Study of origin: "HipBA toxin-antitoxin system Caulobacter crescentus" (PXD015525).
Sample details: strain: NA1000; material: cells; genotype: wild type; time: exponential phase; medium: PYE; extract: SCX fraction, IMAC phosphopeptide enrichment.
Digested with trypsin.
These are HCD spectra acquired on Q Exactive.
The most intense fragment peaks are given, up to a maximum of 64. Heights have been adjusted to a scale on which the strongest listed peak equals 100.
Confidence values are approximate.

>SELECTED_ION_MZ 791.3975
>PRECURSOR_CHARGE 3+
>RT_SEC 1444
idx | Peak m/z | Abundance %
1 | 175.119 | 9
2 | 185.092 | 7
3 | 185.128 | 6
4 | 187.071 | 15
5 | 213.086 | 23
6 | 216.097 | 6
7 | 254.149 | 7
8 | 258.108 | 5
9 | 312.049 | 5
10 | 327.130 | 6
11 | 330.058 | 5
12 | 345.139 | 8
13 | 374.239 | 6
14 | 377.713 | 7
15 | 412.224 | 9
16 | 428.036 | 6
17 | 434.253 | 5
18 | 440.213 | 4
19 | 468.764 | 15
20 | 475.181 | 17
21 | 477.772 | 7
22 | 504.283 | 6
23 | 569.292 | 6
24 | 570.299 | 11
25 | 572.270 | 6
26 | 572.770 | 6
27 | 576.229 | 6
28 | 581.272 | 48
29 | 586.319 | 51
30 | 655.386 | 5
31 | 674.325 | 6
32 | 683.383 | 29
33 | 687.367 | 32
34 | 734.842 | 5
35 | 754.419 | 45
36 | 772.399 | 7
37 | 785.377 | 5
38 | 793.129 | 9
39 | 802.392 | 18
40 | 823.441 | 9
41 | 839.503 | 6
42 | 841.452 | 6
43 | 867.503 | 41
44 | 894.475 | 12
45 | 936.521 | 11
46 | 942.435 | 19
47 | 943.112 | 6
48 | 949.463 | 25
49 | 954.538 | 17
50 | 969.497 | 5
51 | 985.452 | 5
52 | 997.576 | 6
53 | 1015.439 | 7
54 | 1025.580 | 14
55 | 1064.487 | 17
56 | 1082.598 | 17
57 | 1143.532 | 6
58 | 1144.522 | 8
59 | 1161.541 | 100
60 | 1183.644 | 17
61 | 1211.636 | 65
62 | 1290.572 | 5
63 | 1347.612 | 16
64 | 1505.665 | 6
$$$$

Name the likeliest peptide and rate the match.
AAGRDVIALSAGEPDFDTPDNIK
Reliability: 0.99
Competing matches: none close

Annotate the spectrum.
185.092 → int PD-CO
185.128 → int IA
187.071 → int GE
213.086 → int PD
216.097 → int SAG
258.108 → int AGE
327.130 → int PDN
345.139 → int SAGE
374.239 → y(3)
377.713 → b(8)^2
434.253 → b(9)^2
440.213 → int PDNI
468.764 → b(10)-H2O^2
475.181 → int PDFD
477.772 → b(10)^2
504.283 → b(11)-H2O^2
569.292 → y(5)-NH3
570.299 → b(6)
572.270 → y(10)-H2O^2
572.770 → y(10)-H2O^2 isotope
576.229 → int PDFDT
581.272 → y(10)^2
586.319 → y(5)
655.386 → a(7)
683.383 → b(7)
687.367 → y(6)
754.419 → b(8)
802.392 → y(7)
839.503 → a(9)
867.503 → b(9)
936.521 → b(10)-H2O
949.463 → y(8)
954.538 → b(10)
997.576 → a(11)
1025.580 → b(11)
1064.487 → y(9)
1082.598 → b(12)
1143.532 → y(10)-H2O
1144.522 → y(10)-NH3
1161.541 → y(10)
1183.644 → a(13)
1211.636 → b(13)
1290.572 → y(11)
1347.612 → y(12)
1505.665 → y(14)

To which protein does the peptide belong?
Aminotransferase (CCNA_01603, A0A0H3C8I0), residues 28 to 50.